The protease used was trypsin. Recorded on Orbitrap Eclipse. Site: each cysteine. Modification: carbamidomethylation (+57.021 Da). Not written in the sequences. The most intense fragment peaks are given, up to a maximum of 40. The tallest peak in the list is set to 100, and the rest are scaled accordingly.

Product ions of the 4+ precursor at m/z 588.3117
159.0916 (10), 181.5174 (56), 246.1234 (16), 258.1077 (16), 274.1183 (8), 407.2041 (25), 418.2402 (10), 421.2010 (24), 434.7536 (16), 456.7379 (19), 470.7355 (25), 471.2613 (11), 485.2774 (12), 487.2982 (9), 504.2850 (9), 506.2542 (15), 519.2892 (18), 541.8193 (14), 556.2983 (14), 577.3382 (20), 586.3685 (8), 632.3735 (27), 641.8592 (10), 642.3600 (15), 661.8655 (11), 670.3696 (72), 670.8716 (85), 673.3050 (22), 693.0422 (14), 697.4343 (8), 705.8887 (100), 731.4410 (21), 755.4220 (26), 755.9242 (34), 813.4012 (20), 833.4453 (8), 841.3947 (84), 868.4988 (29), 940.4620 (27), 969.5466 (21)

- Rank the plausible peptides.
  SWQRDPAVAGEALTHVLTTAAR, 99%

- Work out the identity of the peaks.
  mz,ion
418.2402,y4+
519.2892,y5+
632.3735,y6+
731.4410,y7+
868.4988,y8+
434.7536,y8++
969.5466,y9+
485.2774,y9++
541.8193,y10++
577.3382,y11++
641.8592,y12++
670.3696,y13++
705.8887,y14++
755.4220,y15++
693.0422,y20+++
274.1183,b2+
673.3050,b5+
841.3947,b7+
421.2010,b7++
940.4620,b8+
470.7355,b8++
506.2542,b9++
246.1234,a2+
813.4012,a7+
258.1077,int AGE
159.0916,imm(W)
642.3600,y12++ M+1
670.8716,y13++ M+1
755.9242,y15++ M+1